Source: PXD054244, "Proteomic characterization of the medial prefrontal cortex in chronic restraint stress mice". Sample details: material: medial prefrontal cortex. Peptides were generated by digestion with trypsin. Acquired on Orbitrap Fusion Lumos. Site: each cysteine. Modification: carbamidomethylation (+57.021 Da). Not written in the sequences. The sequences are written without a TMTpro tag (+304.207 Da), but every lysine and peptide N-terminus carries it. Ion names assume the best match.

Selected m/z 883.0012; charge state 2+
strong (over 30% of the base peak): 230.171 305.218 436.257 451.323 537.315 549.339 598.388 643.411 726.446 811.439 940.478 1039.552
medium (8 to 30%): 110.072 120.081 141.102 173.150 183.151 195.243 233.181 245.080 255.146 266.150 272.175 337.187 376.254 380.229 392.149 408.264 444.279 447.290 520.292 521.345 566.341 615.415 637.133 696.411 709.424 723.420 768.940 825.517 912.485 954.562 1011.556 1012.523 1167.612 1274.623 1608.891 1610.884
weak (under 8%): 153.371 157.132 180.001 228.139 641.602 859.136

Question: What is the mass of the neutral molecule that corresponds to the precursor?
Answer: Computed: 1763.988 Da. Method: (m/z − 1.00728) × 2.

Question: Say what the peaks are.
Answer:
ion	m/z
y1+	451.32
y2+	598.39
y3+	726.45
y4+	825.52
y5+	954.56
b1+	436.26
b2+	549.34
b3+	696.41
b4+	811.44
b5+	940.48
b6+	1039.55
b7+	1167.61
y3-NH3+	709.42
a1+	408.26
a2+	521.35
a5+	912.49
a6+	1011.56
int DE	245.08
int FDE	392.15
Imm-F	120.08
tag ion	305.22

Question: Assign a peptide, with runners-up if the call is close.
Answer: MLFDEVQFK 99%